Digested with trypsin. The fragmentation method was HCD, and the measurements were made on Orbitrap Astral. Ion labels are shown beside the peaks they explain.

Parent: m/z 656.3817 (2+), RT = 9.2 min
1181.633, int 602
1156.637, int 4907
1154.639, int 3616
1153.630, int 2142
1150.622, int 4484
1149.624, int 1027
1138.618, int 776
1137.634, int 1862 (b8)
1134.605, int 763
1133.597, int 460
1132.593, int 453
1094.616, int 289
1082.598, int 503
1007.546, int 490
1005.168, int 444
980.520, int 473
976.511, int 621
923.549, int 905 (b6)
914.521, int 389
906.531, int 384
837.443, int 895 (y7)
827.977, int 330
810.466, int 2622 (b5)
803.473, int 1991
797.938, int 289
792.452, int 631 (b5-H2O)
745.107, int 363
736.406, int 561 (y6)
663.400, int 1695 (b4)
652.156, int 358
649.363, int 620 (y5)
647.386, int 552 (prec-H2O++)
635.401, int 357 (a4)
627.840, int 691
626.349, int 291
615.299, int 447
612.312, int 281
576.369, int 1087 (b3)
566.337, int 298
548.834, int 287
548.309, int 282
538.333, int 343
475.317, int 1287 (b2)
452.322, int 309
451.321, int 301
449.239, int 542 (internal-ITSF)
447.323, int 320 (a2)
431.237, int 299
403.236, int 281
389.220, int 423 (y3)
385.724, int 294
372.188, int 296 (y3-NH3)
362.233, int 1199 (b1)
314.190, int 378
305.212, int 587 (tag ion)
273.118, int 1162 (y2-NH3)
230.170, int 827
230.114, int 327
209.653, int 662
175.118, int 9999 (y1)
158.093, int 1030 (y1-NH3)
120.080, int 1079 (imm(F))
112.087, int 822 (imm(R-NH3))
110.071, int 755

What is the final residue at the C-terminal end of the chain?
Arginine, R.

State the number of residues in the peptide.
Residues: 9.

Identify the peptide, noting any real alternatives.
[+304.2071]-GITSFLVDR - 0.99

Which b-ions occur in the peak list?
b1, b2, b3, b4, b5, b6 and b8.

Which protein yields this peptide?
Short/branched chain specific acyl-CoA dehydrogenase, mitochondrial (ACADSB, P45954), residues 231 to 239.

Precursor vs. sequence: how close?
Since the calculated m/z is 656.3832, the error works out to -2.3 ppm.